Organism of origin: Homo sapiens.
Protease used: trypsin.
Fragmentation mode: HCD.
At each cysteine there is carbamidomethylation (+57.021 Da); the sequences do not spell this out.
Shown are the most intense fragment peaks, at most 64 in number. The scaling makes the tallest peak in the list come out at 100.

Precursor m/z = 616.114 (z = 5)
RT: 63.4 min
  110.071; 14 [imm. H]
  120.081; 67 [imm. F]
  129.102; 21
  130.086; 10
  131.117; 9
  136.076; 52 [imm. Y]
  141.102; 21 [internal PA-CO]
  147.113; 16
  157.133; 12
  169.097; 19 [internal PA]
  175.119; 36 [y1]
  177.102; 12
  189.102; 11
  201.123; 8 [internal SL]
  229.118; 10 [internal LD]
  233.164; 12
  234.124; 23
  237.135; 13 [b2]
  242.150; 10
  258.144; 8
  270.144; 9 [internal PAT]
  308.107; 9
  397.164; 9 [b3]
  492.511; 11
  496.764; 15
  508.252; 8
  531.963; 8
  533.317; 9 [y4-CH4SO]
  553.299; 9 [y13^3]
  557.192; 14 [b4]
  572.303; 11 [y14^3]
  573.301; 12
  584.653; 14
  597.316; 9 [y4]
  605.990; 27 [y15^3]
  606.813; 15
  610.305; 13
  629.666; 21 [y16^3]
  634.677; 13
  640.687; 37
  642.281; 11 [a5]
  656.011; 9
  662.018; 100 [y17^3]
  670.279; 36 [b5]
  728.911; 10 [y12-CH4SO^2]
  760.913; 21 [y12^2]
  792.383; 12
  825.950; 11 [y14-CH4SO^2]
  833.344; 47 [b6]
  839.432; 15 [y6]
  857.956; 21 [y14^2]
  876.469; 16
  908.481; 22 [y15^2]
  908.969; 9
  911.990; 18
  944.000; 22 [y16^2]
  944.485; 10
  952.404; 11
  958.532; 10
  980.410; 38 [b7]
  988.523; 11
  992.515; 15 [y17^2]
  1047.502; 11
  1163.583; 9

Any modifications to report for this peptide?
Yes. Modification entry: oxidation on M23.

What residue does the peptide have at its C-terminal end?
R, that is, arginine.

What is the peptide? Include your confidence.
VHCCLYFIPATGHSLRPLDIEFM(+15.99)KR [firm]

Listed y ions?
y1, y4, y6, y12, y13, y14, y15, y16 and y17.

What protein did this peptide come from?
Septin-9 (SEPTIN9, Q9UHD8), residues 408 to 432.

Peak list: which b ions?
b2, b3, b4, b5, b6 and b7.

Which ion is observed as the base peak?
The peak at m/z 662.018 is the ion y17^3, which here means the last 17 residues (PATGHSLRPLDIEFMKR), charge 3+.